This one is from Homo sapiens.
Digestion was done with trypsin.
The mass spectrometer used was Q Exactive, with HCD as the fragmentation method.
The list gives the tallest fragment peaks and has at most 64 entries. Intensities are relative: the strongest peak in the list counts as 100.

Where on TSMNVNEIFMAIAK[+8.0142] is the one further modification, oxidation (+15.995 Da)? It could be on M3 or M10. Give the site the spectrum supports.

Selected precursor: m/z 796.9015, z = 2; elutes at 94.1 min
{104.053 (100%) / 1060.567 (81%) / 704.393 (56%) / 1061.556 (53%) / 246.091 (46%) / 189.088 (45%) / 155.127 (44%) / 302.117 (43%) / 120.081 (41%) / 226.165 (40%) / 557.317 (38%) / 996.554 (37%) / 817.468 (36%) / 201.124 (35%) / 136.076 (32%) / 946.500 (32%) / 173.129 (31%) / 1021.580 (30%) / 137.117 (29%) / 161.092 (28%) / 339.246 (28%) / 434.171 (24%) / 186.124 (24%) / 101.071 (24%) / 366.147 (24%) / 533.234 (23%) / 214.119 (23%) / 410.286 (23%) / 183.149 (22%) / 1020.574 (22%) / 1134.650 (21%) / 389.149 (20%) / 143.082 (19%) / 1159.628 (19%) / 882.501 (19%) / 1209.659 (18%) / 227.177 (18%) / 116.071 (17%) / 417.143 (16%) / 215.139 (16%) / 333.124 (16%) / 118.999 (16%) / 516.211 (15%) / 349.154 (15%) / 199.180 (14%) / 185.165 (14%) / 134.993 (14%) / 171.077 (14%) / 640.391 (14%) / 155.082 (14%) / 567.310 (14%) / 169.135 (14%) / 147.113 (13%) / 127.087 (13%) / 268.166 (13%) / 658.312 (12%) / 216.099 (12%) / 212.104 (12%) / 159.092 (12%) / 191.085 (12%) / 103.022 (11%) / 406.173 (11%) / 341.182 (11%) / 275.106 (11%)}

The modification is assigned to M10: TSMNVNEIFM[+15.9949]AIAK[+8.0142]. On the basis of y5 at 557.317, y6 at 704.393 and y9 at 1060.567, the site that fits is M10, not M3.

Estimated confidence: high
Marked peaks:
104.053	immonium M
120.081	immonium F
137.117	y1-H2O
155.127	y1
161.092	a2
171.077	b2-H2O
186.124	internal NV-CO
189.088	b2
214.119	internal NV
226.165	y2
246.091	internal MN
302.117	b3-H2O
333.124	internal SMN
339.246	y3
366.147	internal FM[+15.9949]A
410.286	y4
417.143	b4-NH3
434.171	b4
516.211	b5-NH3
533.234	b5
557.317	y5
640.391	y6-CH4SO
704.393	y6
817.468	y7
946.500	y8
1060.567	y9
1159.628	y10